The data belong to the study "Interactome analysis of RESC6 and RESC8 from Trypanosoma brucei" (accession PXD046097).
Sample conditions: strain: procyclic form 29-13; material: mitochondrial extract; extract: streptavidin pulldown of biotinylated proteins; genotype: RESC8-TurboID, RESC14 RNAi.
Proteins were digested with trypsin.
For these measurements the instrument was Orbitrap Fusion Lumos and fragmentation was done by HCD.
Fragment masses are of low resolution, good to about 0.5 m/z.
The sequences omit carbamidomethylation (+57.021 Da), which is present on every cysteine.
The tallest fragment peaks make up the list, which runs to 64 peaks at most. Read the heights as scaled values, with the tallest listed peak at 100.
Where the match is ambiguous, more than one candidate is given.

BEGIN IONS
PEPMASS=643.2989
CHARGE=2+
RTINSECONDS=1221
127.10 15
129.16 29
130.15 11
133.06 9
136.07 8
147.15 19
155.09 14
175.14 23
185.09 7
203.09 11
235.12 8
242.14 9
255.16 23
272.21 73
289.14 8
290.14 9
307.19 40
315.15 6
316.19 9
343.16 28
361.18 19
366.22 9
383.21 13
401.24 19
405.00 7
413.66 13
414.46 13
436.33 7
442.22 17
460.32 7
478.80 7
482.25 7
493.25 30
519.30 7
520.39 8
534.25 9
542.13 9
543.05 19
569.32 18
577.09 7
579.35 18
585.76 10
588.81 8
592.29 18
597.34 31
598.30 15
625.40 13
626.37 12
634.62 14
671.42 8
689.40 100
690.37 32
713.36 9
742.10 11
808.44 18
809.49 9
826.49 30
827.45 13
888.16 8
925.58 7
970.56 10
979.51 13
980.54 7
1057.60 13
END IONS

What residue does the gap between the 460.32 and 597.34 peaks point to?
Measured gap 137.02 versus residue mass 137.06: a match to histidine (H).

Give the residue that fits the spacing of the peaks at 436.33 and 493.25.
They sit 56.92 apart, and that matches glycine (G) (residue mass 57.02).

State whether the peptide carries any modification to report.
None.

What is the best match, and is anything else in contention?
DSGTVHPVGECK (99%)

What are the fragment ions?
129.16 -> y1-H2O+, 147.15 -> y1+, 175.14 -> a2+, 185.09 -> b2-H2O+, 203.09 -> b2+, 242.14 -> b3-H2O+, 289.14 -> y2-H2O+, 290.14 -> y2-NH3+, 307.19 -> y2+, 343.16 -> b4-H2O+, 361.18 -> b4+, 413.66 -> y7++, 436.33 -> y3+, 442.22 -> b5-H2O+, 460.32 -> b5+, 493.25 -> y4+, 569.32 -> a6+, 579.35 -> b6-H2O+, 585.76 -> y11++, 592.29 -> y5+, 597.34 -> b6+, 598.30 -> b6+ isotope, 634.62 -> parent-H2O++, 689.40 -> y6+, 690.37 -> y6+ isotope, 808.44 -> y7-H2O+, 809.49 -> y7-H2O+ isotope, 826.49 -> y7+, 827.45 -> y7+ isotope, 925.58 -> y8+, 979.51 -> b10+, 980.54 -> b10+ isotope

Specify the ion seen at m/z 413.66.
The ion y7++ accounts for m/z 413.66: the last 7 residues (HPVGECK), charge 2+.

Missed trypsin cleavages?
Missed sites: 0.

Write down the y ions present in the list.
y1, y2, y3, y4, y5, y6, y7, y8 and y11.

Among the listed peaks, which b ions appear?
b2, b4, b5, b6 and b10.